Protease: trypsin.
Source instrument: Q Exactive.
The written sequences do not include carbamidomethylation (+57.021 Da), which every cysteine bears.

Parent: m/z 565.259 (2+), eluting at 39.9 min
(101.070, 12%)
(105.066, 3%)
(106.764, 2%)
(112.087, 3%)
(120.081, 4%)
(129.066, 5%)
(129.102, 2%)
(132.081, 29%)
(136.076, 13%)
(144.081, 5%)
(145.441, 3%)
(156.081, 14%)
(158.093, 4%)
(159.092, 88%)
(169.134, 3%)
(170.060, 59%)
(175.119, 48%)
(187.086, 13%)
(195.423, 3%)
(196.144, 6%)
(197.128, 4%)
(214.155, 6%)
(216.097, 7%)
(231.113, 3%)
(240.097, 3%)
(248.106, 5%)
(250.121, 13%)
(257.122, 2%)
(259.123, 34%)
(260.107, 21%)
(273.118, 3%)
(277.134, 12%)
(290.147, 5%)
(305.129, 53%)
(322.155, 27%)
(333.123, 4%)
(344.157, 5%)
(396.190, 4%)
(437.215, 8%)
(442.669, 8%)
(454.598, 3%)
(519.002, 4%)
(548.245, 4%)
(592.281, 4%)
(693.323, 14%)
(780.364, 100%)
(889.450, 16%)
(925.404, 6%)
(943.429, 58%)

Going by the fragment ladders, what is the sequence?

Precursor m/z 565.259 at 2+ works out to 1128.503 Da neutral mass.

The y-ion series, read from the C-terminus, with a start of 19.018 (water plus a proton):
y1 175.119: +156.101 = R
y2 290.147: +115.028 = D
y3 437.215: +147.068 = F
y? 780.364: +343.149 = residues not identified by this step
y? 943.429: +163.065 = Y
Gap from the last y ion to MH+: 186.08 = W

So far the sequence reads WY<gap 343.149>FDR, with masses in place of the unread parts.

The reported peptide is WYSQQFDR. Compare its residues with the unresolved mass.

Gap 343.149 -> SQQ (343.149)
Total: 1128.499 Da calculated, 1128.503 Da from the precursor.

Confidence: very high
Peaks accounted for: 101.070 [immonium Q], 112.087 [immonium R-NH3], 120.081 [immonium F], 136.076 [immonium Y], 158.093 [y1-NH3], 159.092 [immonium W], 175.119 [y1], 216.097 [internal-SQ], 257.122 [internal-QQ], 273.118 [y2-NH3], 290.147 [y2], 322.155 [a2], 344.157 [internal-SQQ], 437.215 [y3], 548.245 [y4-NH3], 780.364 [y6], 943.429 [y7]